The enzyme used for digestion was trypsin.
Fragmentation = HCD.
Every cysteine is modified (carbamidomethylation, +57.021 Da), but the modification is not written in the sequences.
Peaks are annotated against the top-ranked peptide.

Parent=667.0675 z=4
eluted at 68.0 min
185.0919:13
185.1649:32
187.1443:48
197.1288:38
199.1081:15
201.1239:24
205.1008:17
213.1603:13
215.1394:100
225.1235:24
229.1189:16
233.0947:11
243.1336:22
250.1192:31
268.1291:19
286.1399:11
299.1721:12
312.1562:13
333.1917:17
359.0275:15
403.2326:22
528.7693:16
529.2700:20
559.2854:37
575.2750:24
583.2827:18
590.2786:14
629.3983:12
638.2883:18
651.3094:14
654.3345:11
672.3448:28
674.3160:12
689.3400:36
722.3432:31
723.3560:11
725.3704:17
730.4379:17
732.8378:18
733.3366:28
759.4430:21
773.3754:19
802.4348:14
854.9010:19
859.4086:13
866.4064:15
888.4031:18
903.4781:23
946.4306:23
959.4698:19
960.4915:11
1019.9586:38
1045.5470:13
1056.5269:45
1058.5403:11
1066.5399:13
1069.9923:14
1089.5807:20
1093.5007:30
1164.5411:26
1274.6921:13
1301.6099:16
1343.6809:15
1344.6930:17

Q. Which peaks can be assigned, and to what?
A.
403.2326 y3
575.2750 y5
722.3432 y6
859.4086 y7
946.4306 y8
1093.5007 y9
1164.5411 y10
1301.6099 y11
651.3094 y11²⁺
732.8378 y12²⁺
854.9010 y14²⁺
1019.9586 y17²⁺
243.1336 b2
225.1235 b2-H2O
312.1562 b3-H2O
215.1394 a2
268.1291 internal SPT-H2O
286.1399 internal SPT
733.3366 y12²⁺ iso1

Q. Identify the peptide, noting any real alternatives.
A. ELSPTVSNEMLYHAFSHFGDVER (confidence 0.99)

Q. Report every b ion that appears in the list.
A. b2.

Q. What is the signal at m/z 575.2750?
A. It is y5 at m/z 575.2750: the last 5 residues (GDVER), charge 1+.

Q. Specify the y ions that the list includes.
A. y3, y5, y6, y7, y8, y9, y10, y11, y12, y14 and y17.